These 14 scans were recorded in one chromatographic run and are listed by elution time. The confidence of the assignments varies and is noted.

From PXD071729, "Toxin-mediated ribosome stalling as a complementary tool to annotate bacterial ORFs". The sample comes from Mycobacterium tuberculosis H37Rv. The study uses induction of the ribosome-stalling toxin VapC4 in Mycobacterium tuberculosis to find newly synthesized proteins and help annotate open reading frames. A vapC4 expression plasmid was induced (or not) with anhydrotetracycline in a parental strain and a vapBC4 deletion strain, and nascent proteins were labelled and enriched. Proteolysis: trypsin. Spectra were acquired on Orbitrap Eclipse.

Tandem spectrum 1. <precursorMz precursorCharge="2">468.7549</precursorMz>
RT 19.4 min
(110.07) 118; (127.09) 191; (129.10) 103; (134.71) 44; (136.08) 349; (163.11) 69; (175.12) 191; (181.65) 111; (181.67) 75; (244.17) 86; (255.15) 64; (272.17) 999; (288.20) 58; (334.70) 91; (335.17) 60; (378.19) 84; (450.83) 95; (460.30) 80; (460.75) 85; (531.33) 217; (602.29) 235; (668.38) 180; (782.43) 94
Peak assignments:
m/z 110.07: imm H
m/z 127.09: a(2)
m/z 175.12: y(1)
m/z 334.70: y(6)++
m/z 531.33: y(5)
m/z 668.38: y(6)
m/z 782.43: y(7)
Assignment: GPNHAVVSR [highly likely, 95%]

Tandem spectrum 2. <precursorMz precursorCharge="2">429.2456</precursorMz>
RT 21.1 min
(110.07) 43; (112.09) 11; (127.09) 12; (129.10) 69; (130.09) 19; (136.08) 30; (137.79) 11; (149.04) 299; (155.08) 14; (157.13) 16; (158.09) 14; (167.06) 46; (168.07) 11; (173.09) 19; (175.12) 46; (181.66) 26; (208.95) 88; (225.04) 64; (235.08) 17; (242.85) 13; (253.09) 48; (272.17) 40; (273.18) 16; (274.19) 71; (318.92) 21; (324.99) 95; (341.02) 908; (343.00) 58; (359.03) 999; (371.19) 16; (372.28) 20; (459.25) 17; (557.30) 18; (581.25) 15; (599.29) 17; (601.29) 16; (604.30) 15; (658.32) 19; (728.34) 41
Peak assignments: nothing assigned
Assignment: no reliable match

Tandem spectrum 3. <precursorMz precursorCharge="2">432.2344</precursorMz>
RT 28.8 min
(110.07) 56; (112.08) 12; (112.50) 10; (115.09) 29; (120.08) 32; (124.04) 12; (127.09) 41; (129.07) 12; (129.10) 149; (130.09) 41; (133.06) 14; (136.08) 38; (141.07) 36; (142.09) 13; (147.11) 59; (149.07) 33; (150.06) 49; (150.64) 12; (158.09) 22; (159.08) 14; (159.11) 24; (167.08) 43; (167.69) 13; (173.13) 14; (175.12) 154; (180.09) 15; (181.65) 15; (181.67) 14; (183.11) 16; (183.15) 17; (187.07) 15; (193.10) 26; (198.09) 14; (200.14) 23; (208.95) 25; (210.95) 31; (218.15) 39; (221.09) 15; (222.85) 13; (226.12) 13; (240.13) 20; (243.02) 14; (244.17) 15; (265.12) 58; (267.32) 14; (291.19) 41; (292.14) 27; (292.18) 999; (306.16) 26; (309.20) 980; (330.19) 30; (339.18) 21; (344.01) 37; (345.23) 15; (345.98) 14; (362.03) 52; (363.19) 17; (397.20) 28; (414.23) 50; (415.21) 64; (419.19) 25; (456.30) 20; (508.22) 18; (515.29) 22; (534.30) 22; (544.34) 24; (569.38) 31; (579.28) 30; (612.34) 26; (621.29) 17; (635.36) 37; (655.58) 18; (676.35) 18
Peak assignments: nothing assigned
Assignment: none found

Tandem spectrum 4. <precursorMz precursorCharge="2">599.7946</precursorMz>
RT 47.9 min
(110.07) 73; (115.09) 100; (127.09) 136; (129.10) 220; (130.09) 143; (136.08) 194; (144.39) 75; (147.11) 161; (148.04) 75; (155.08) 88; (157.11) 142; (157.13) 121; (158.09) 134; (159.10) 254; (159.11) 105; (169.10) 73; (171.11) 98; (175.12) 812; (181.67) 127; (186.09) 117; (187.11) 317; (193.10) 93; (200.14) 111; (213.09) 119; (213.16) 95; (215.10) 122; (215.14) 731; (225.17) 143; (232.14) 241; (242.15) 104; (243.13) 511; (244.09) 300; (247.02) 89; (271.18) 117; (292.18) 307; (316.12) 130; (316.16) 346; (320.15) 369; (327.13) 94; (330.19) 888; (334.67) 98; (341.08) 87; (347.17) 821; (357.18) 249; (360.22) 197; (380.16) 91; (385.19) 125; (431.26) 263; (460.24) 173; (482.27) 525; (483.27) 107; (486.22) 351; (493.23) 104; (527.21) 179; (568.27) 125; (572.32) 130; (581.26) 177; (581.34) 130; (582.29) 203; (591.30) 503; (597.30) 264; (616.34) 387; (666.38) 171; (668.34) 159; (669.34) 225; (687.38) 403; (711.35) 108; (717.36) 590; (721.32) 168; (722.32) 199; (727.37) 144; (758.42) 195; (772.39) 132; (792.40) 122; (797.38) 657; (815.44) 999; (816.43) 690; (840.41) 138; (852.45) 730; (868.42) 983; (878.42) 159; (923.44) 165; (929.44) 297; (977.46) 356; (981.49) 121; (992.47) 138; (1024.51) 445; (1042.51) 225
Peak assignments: nothing assigned
Assignment: not identified
Some peaks fit a peptide that may have been co-isolated: KAAPNDAEAIGAANAANVK, charge 3, m/z 599.32; its peaks: y(1) 147.11, b(2) 200.14, b(3) 271.18, y(3) 360.22, y(4) 431.26, b(5) 482.27, b(6) 597.30, y(6) 616.34, y(7) 687.38, b(8) 797.38, y(9) 815.44, b(9) 868.42

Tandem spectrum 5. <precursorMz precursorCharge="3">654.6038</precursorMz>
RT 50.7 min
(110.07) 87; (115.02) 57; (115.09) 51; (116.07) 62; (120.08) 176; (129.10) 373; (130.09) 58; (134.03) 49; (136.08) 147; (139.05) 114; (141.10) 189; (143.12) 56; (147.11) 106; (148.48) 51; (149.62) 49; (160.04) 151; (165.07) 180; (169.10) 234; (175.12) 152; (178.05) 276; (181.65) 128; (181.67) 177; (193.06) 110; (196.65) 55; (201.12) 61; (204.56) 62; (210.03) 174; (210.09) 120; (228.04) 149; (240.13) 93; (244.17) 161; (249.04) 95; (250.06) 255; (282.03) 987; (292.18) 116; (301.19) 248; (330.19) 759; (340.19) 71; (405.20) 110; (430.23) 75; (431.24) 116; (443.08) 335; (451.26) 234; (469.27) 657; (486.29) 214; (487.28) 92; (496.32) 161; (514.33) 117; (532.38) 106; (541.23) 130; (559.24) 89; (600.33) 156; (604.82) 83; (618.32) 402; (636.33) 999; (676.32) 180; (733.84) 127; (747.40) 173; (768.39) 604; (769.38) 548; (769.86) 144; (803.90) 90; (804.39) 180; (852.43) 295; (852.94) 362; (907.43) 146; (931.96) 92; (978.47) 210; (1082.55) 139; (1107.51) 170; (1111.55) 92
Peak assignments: nothing assigned
Assignment: no confident match

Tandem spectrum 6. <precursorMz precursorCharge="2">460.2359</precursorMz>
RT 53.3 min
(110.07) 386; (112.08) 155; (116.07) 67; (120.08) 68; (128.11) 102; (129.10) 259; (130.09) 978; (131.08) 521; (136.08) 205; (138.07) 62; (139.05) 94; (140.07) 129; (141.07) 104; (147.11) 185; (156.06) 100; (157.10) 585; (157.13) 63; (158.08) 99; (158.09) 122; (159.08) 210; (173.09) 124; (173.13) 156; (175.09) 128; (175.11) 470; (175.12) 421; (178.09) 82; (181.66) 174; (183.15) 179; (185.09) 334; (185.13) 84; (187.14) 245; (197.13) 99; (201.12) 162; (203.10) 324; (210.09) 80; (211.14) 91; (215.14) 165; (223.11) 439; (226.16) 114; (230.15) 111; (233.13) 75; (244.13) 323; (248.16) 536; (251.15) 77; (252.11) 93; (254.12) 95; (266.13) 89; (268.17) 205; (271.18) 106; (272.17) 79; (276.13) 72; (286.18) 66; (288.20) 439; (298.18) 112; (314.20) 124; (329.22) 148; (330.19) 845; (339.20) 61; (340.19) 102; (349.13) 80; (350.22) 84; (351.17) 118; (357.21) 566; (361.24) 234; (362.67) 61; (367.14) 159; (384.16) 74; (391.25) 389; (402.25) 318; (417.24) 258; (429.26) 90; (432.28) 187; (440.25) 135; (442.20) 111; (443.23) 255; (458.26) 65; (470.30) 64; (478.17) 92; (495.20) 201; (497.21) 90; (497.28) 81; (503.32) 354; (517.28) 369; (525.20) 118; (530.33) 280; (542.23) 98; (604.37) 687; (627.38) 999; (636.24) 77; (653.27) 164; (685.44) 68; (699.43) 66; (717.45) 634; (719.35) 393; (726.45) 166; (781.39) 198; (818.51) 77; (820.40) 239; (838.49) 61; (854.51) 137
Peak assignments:
m/z 158.09: y(1)-NH3
m/z 173.13: a(2)
m/z 175.12: y(1)
m/z 201.12: b(2)
m/z 271.18: y(2)-NH3
m/z 288.20: y(2)
m/z 351.17: y(6)-H2O++
m/z 402.25: y(3)
m/z 517.28: y(4)
m/z 719.35: y(6)
Assignment: SLMADNLR [more likely than not, 75%]; else another sequence or form [less likely, 25%]
Apparently also in the isolation window: SADNHQVPIEIR, charge 3, m/z 460.24; its peaks: b(2) 159.08, y(3) 417.24, b(5) 525.20, y(4) 530.33, y(5) 627.38, b(6) 653.27, y(6) 726.45, y(7) 854.51

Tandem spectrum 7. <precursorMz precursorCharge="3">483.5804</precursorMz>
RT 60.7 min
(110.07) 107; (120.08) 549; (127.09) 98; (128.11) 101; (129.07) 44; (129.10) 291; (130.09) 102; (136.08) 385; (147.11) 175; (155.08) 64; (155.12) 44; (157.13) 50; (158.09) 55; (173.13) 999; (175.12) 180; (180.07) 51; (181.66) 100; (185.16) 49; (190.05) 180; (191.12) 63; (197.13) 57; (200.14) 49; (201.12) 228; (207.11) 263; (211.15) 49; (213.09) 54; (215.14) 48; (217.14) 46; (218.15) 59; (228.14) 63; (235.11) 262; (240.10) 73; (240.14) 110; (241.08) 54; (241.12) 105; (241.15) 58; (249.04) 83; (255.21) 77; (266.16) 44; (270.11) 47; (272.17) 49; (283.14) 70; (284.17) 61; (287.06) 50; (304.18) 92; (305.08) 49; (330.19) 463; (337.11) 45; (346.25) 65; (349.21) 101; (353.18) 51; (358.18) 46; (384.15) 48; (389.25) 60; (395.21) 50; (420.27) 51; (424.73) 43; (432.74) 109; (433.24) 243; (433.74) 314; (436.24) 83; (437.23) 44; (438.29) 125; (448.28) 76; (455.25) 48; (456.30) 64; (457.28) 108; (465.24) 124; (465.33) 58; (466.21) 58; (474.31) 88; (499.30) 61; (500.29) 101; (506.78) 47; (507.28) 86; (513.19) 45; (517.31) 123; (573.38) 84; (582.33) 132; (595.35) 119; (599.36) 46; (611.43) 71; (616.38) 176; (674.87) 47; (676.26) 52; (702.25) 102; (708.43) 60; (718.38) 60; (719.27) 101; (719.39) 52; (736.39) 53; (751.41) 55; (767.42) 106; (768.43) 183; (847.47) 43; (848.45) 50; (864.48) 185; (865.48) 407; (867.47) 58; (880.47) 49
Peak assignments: nothing assigned
Assignment: no peptide assigned

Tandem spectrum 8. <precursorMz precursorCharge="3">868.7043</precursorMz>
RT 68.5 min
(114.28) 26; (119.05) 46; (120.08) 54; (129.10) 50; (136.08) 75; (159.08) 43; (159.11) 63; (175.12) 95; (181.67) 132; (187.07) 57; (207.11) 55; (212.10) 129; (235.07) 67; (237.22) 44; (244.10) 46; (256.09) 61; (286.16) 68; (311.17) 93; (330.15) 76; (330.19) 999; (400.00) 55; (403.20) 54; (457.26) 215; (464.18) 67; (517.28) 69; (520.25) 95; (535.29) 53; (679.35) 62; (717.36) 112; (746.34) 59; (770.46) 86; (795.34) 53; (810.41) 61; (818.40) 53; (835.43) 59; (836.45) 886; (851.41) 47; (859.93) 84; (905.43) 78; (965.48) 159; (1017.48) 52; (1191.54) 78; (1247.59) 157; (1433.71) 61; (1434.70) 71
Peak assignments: nothing assigned
Assignment: none found

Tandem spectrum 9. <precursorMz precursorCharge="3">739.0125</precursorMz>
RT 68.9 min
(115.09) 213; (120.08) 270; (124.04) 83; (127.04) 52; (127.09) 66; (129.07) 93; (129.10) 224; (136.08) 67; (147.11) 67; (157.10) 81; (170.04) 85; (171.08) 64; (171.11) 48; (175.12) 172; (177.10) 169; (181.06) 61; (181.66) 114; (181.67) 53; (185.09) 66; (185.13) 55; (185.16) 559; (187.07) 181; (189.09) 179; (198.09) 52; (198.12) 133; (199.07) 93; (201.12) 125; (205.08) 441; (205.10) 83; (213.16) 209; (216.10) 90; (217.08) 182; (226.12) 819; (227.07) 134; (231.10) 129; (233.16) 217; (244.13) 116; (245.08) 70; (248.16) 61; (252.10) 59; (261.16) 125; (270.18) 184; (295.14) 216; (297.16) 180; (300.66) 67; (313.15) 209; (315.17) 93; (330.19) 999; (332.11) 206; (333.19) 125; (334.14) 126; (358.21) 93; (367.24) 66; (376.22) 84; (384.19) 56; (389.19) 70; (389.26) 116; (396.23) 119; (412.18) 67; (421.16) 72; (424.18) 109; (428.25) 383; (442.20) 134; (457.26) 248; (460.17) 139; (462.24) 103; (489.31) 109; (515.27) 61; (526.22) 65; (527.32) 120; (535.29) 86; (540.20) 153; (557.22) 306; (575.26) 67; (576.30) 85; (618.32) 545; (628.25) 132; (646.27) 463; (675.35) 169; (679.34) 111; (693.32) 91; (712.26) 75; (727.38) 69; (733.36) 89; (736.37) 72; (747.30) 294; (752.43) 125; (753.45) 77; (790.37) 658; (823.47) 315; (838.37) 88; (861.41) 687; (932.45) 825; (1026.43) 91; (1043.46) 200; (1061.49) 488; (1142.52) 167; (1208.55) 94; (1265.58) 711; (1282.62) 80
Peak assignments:
m/z 129.10: a(2)
m/z 157.10: b(2)
m/z 187.07: y(2)-H2O
m/z 205.08: y(2)
m/z 389.19: b(4)
m/z 421.16: y(4)
m/z 628.25: y(6)-H2O
m/z 646.27: y(6)
m/z 693.32: b(13)++
m/z 747.30: b(7)
m/z 932.45: b(18)-H2O++
m/z 1026.43: b(10)-NH3
m/z 1043.46: b(10)
m/z 1142.52: b(11)
Assignment: VGMTENDPQAVKDLAPQSEDA [highly likely, 90%]

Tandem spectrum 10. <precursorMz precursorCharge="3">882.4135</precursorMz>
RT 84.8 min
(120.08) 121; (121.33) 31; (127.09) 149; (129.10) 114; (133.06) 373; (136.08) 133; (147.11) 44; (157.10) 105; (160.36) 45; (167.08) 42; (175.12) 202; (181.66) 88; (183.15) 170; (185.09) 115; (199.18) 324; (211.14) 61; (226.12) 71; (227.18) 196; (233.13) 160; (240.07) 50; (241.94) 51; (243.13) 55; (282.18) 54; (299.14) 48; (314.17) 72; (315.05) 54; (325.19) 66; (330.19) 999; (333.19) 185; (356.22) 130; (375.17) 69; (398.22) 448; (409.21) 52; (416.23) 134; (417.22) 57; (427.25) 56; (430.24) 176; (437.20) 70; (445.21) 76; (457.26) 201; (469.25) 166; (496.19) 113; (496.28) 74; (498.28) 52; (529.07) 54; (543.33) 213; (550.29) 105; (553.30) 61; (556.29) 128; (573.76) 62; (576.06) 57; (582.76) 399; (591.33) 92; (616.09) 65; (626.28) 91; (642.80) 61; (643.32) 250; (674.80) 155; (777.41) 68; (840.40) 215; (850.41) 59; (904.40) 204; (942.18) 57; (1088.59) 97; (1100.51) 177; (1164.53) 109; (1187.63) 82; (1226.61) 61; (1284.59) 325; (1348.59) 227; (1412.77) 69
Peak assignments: nothing assigned
Assignment: no peptide assigned

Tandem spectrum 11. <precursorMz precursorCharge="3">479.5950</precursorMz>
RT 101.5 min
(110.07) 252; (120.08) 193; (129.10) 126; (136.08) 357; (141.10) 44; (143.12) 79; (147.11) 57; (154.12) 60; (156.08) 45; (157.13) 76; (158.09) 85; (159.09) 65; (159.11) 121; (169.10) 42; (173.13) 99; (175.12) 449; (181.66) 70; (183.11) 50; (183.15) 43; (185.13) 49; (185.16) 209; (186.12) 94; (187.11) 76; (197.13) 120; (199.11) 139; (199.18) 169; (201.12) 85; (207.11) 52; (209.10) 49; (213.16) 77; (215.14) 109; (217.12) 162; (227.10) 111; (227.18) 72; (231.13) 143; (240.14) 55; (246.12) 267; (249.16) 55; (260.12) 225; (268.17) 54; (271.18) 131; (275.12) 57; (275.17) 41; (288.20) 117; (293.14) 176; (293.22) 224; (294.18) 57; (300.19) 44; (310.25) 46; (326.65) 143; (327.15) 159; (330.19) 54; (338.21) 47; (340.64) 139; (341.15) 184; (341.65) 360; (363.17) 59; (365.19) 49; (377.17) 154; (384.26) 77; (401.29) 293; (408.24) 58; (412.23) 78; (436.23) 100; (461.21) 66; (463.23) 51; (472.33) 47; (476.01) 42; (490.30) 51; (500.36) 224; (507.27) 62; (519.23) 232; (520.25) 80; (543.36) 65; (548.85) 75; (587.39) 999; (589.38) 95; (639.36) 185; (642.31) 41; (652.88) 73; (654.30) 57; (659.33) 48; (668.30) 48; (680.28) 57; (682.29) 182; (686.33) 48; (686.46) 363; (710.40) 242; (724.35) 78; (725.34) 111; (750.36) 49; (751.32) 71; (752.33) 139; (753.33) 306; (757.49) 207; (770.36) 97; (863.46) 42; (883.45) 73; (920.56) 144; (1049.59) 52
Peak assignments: nothing assigned
Assignment: unknown

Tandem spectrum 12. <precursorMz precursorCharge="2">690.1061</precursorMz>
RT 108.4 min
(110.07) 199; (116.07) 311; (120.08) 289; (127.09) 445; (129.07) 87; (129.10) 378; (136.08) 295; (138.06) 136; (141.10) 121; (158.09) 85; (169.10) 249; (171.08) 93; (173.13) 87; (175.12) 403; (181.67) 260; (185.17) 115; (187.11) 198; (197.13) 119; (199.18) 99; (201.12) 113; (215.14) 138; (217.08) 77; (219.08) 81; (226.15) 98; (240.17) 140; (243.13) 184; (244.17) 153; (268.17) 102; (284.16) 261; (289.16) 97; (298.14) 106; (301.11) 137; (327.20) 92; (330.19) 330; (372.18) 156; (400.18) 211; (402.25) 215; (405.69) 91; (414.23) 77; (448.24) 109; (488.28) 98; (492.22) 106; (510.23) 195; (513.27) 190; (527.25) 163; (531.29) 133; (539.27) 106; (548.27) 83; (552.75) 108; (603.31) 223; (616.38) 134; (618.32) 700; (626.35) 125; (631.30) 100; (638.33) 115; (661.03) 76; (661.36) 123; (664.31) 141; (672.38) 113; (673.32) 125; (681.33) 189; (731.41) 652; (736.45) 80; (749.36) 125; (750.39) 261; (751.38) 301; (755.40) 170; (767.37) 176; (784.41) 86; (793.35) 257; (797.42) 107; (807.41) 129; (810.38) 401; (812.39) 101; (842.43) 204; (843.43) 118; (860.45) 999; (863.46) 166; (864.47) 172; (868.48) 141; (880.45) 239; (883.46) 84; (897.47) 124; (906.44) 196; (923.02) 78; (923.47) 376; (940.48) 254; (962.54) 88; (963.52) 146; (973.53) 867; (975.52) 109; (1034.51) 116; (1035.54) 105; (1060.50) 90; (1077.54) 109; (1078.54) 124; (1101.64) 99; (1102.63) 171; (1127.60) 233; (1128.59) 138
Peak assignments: nothing assigned
Assignment: no peptide assigned
Some peaks fit a peptide that may have been co-isolated: DAGGVLIELVEPAP, charge 2, m/z 690.37; its peaks: y(1) 116.07, y(2) 187.11, y(3) 284.16, b(4) 301.11, b(5) 400.18, b(6) 513.27, b(7) 626.35, b(9) 868.48

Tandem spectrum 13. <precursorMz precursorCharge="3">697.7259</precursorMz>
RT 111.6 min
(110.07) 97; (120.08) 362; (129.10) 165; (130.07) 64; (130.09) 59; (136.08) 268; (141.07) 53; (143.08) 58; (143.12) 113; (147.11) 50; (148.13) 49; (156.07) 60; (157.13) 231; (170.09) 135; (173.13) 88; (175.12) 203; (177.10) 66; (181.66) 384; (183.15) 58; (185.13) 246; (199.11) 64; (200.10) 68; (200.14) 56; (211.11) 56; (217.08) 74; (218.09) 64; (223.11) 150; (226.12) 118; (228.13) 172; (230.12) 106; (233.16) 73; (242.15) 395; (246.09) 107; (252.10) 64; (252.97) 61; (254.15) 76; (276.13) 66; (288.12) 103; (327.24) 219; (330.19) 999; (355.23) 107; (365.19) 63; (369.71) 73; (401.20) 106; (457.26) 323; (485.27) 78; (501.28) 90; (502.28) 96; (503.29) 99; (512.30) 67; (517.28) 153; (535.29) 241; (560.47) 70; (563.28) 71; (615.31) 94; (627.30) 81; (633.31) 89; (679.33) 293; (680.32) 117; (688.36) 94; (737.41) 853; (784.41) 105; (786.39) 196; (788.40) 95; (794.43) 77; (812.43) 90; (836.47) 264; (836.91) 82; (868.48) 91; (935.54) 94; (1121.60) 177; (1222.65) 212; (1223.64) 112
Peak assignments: nothing assigned
Assignment: unknown

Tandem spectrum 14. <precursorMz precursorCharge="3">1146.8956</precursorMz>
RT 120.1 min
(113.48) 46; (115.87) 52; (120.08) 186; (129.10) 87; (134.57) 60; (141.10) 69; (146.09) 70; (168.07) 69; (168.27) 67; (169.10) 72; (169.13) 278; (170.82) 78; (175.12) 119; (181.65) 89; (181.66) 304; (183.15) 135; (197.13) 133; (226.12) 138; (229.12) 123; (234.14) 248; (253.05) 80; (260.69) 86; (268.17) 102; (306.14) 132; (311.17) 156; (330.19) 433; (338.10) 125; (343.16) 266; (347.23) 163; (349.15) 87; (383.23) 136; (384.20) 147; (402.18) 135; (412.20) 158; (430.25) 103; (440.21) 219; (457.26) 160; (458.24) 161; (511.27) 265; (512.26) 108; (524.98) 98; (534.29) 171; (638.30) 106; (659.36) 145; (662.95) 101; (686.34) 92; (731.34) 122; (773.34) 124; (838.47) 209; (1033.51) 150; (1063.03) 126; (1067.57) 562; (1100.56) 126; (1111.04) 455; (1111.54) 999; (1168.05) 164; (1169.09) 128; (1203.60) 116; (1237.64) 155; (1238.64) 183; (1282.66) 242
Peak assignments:
m/z 120.08: imm F
m/z 129.10: y(1)-H2O
m/z 226.12: PAG internal
m/z 229.12: b(2)
m/z 234.14: y(2)
m/z 306.14: SFA internal
m/z 311.17: NPV internal
m/z 343.16: b(3)
m/z 347.23: y(3)
m/z 349.15: GGFS internal
m/z 440.21: b(4)
m/z 458.24: PVGGF internal
m/z 511.27: PAGWV internal
m/z 838.47: y(8)
m/z 1100.56: y(10)
m/z 1111.04: y(21)++
m/z 1111.54: y(21)++ M+1
m/z 1237.64: y(11)
m/z 1238.64: y(11) M+1
Assignment: IDNPVGGFSFALPAGWVESDAAHFDYGSALLSK [highly likely, 90%]